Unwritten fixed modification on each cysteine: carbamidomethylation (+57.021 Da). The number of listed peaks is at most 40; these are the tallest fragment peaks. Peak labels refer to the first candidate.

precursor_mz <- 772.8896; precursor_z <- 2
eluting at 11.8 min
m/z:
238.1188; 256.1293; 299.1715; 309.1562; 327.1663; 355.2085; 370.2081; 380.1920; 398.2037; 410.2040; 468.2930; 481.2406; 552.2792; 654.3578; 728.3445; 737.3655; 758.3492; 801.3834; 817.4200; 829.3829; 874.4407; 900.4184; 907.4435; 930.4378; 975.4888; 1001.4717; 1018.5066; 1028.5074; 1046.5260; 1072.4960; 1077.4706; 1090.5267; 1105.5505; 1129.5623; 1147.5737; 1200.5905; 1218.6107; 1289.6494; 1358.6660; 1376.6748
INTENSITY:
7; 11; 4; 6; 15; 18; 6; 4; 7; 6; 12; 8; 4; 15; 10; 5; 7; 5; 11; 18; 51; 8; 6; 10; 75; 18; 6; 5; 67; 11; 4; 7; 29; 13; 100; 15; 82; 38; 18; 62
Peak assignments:
1147.5737,y_11
1218.6107,y_12
975.4888,y_9
1046.5260,y_10
1376.6748,y_14
874.4407,y_8
1289.6494,y_13
1358.6660,y_14-18
355.2085,y_3
654.3578,y_6
1200.5905,y_12-18
327.1663,b_4
1129.5623,y_11-18
468.2930,y_4
817.4200,y_7
256.1293,b_3
930.4378,b_11-18
481.2406,b_6-18
238.1188,b_3-18
398.2037,b_5
370.2081,a_5
309.1562,b_4-18
1028.5074,y_10-18
737.3655,y_15^2
552.2792,b_7-18
380.1920,b_5-18
299.1715,a_4
Peptide call: APSAATATGYGEIHAK [99%]
Calculated mass: 1543.7631 Da
Mass error: +1.0 ppm
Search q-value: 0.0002
Residues the ladder does not order: G11-E12, H14-K16

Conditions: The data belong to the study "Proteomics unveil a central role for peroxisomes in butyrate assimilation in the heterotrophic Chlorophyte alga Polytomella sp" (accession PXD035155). The sample was prepared from Polytomella sp. SAG 198.80. Enzymatic digestion was performed using trypsin. Measurements were performed with Q Exactive HF as the instrument.